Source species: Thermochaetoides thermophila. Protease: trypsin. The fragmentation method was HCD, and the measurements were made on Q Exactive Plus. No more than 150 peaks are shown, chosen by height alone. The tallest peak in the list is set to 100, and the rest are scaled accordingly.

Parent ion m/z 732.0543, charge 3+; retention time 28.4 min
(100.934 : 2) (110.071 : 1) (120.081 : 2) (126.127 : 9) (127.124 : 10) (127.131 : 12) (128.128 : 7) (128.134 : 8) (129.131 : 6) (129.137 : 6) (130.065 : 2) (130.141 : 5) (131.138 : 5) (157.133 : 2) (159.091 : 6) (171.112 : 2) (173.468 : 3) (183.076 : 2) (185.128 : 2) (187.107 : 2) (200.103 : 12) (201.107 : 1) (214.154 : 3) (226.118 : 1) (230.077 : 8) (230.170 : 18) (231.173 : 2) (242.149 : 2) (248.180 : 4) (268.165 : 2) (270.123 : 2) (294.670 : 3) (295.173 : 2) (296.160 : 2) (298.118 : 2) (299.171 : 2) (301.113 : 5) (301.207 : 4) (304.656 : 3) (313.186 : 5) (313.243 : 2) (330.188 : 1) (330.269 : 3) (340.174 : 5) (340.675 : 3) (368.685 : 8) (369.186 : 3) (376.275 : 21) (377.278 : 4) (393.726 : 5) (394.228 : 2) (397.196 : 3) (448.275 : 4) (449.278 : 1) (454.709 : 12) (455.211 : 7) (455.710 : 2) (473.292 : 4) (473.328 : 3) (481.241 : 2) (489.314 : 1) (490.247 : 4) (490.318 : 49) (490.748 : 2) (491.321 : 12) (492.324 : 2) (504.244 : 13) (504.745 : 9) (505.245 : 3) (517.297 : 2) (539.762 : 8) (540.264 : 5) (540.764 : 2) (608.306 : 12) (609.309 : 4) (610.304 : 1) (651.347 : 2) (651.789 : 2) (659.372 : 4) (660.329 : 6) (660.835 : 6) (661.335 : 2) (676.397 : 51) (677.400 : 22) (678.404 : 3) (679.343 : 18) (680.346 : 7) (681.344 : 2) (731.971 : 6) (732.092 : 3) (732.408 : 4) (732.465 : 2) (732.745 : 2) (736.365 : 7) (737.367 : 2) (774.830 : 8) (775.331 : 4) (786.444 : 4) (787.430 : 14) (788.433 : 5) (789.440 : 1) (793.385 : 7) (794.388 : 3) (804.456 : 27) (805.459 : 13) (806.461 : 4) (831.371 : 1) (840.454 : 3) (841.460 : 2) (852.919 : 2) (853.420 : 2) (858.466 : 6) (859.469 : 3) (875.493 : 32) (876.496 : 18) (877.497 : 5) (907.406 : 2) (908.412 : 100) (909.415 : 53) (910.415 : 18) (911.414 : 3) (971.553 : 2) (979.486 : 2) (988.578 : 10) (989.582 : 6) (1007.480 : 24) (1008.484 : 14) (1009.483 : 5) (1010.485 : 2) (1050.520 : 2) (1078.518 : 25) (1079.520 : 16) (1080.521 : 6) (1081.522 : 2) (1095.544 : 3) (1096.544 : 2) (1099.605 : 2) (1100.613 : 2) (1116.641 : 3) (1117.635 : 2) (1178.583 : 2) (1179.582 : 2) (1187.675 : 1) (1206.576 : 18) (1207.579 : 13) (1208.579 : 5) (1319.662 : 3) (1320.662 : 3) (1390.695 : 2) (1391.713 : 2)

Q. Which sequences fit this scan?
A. [TMT6plex]-AFC[Carbamidomethyl]AGGDVAQLAQWNK[TMT6plex] 99%

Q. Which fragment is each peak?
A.
908.412  b7
909.415  b7 M+1
676.397  y3
490.318  y2
875.493  y5
804.456  y4
1078.518  b9
1007.480  b8
677.400  y3 M+1
376.275  y1
679.343  b4
910.415  b7 M+2
230.170  cleaved tag
1206.576  b10
876.496  y5 M+1
1079.520  b9 M+1
787.430  y4-NH3
1008.484  b8 M+1
805.459  y4 M+1
1207.579  b10 M+1
608.306  b3
200.103  AQ internal
127.131  reporter
491.321  y2 M+1
127.124  reporter
988.578  y6
126.127  reporter
230.077  GGD internal
128.134  reporter
680.346  b4 M+1
128.128  reporter
793.385  b6
736.365  b5
1080.521  b9 M+2
159.091  immonium W
129.131  reporter
989.582  y6 M+1
129.137  reporter
858.466  y5-NH3
788.433  y4-NH3 M+1
1208.579  b10 M+2
131.138  reporter
130.141  reporter
1009.483  b8 M+2
313.186  AQL internal
877.497  y5 M+2
301.113  AGGD internal
609.309  b3 M+1
448.275  b2
659.372  y3-NH3
377.278  y1 M+1
473.292  y2-NH3
806.461  y4 M+2
786.444  y4-H2O
301.207  b1
911.414  b7 M+3
678.404  y3 M+2
794.388  b6 M+1
859.469  y5-NH3 M+1
1116.641  y7
1319.662  b11
1320.662  b11 M+1
214.154  QL-CO internal
737.367  b5 M+1
242.149  QL internal
185.128  LA internal
1179.582  a10 M+1
681.344  b4 M+2
1178.583  a10
299.171  VAQ internal
171.112  VA internal
651.347  a4
231.173  cleaved tag M+1
1390.695  b12
1117.635  y7 M+1
1050.520  a9
971.553  y6-NH3
157.133  LA-CO internal
1081.522  b9 M+3
120.081  immonium F
1099.605  y7-NH3
979.486  a8
1010.485  b8 M+3
1100.613  y7-NH3 M+1
492.324  y2 M+2
330.188  y3-NH3²⁺
789.440  y4-NH3 M+2
201.107  AQ internal M+1
1187.675  y8
449.278  b2 M+1

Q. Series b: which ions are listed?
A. b1, b2, b3, b4, b5, b6, b7, b8, b9, b10, b11 and b12.